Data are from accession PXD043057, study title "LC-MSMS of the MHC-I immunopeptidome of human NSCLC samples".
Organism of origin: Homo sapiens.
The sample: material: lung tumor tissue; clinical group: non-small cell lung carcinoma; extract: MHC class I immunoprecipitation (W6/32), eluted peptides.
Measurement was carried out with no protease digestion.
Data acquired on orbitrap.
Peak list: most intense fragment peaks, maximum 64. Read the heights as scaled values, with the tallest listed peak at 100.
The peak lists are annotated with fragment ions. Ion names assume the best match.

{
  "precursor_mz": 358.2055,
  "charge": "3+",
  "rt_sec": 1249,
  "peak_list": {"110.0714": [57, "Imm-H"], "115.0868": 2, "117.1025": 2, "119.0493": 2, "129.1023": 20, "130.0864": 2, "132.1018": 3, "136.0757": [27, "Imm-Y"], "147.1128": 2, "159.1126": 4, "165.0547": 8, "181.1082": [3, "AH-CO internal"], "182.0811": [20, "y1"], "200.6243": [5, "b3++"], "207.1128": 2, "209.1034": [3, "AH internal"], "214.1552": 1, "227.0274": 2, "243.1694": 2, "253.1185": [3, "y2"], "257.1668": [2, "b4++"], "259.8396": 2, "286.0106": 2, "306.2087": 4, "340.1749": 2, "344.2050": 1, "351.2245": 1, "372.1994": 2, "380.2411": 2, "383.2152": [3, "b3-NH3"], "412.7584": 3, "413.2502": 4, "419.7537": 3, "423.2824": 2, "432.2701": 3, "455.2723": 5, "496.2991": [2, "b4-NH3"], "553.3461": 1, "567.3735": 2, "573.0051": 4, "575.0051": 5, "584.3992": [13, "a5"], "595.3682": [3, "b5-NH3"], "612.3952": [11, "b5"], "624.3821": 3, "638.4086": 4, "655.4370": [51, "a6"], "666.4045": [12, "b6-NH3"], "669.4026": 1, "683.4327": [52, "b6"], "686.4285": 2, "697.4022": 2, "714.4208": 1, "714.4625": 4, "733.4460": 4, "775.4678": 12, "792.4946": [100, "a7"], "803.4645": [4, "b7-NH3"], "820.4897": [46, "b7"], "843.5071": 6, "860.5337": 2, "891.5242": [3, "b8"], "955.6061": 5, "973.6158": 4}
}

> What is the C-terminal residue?
Tyrosine (Y).

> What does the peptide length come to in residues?
Number of residues: 9.

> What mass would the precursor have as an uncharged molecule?
1071.595 Da = 3 × (m/z − 1.00728).

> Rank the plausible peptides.
RSRLVAHAY
Confidence: confident, 99%

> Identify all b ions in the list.
b3, b4, b5, b6, b7 and b8.